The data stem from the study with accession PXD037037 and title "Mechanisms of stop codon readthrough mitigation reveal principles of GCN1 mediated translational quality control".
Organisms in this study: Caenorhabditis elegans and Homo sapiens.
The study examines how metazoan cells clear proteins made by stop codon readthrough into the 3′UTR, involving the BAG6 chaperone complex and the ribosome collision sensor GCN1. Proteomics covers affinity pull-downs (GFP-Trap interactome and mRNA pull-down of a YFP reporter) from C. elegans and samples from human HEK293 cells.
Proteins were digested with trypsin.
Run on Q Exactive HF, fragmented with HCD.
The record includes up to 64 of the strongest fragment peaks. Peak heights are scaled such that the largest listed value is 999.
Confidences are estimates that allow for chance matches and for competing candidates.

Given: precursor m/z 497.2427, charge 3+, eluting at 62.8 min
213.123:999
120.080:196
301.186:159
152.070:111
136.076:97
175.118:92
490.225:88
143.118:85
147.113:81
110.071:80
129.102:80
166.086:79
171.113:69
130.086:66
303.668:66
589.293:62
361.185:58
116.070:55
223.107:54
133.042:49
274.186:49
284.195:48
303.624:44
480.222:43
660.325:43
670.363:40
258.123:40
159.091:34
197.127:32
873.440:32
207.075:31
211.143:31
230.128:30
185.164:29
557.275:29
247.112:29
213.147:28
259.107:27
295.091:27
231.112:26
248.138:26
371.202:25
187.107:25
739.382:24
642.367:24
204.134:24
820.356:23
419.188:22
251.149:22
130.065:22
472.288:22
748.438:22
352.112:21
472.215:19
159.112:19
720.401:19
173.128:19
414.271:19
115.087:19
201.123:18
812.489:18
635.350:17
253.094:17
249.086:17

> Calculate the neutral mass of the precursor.
1488.706 Da, where the mass equals 3 times (m/z − 1.00728).

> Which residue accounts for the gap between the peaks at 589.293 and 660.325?
Peak-to-peak difference 71.032; matches alanine (A), residue mass 71.037.

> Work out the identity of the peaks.
* 120.080 = b2-NH3++
* 133.042 = C(cam) immonium
* 159.091 = W immonium
* 175.118 = y1+
* 361.185 = y3+
* 371.202 = b3+
* 472.215 = y4-H2O+
* 490.225 = y4+
* 557.275 = b4+
* 589.293 = y5+
* 642.367 = a5+
* 660.325 = y6+
* 670.363 = b5+
* 820.356 = y7+

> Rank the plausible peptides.
VRDWLC[Carbamidomethyl]AVEGER (high)

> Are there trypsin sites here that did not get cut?
1 altogether: after R2.